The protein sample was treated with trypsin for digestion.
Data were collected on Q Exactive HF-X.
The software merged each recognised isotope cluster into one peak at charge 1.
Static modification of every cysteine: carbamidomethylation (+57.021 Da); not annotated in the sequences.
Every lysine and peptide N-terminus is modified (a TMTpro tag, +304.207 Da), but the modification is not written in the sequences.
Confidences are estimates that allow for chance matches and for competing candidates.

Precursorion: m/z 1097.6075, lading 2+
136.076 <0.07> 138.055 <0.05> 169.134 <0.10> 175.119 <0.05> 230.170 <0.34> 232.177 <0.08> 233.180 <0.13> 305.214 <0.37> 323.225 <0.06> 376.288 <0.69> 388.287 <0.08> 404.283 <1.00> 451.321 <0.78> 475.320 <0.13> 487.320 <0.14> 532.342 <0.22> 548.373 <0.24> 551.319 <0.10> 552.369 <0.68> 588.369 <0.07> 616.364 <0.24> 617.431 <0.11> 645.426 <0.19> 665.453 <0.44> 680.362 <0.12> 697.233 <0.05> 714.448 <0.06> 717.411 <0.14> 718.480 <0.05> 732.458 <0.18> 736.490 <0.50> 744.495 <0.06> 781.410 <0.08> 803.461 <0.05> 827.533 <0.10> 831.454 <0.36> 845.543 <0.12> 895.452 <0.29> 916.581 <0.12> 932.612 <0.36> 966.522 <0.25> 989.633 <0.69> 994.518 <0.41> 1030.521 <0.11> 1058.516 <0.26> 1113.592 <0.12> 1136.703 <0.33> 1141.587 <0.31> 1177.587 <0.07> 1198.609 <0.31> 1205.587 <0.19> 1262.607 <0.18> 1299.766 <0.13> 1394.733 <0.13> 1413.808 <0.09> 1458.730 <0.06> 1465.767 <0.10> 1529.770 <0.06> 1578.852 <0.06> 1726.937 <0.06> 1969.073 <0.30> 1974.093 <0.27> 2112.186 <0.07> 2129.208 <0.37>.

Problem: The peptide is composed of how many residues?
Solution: 14 amino acid residues.

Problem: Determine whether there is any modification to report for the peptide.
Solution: Yes. Reportable: oxidation on M2.

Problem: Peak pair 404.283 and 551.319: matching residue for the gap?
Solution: Gap of 147.036 observed, consistent with residue mass 147.035 for methionine (M) with oxidation.

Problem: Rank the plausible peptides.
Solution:
#1 VM(+15.99)ETNYFGPVALTK - 99%

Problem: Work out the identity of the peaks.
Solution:
mz,ion
451.321,y(1) +K
552.369,y(2) +T
665.453,y(3) +L
736.490,y(4) +A
932.612,y(6) +PV
989.633,y(7) +G
1136.703,y(8) +F
1299.766,y(9) +Y
1413.808,y(10) +N
404.283,b(1) +V
551.319,b(2) +M(+15.99)
680.362,b(3) +E
781.410,b(4) +T
895.452,b(5) +N
1058.516,b(6) +Y
1205.587,b(7) +F
1262.607,b(8) +G
1458.730,b(10) +PV
1529.770,b(11) +A
718.480,y(4)-H2O
1726.937,y(13)-CH4SO
487.320,b(2)-CH4SO
616.364,b(3)-CH4SO
717.411,b(4)-CH4SO
831.454,b(5)-CH4SO
994.518,b(6)-CH4SO
1141.587,b(7)-CH4SO
1198.609,b(8)-CH4SO
1394.733,b(10)-CH4SO
1465.767,b(11)-CH4SO
1578.852,b(12)-CH4SO
376.288,a(1)
1030.521,a(6)
1177.587,a(7)
136.076,Y immonium
305.214,whole tag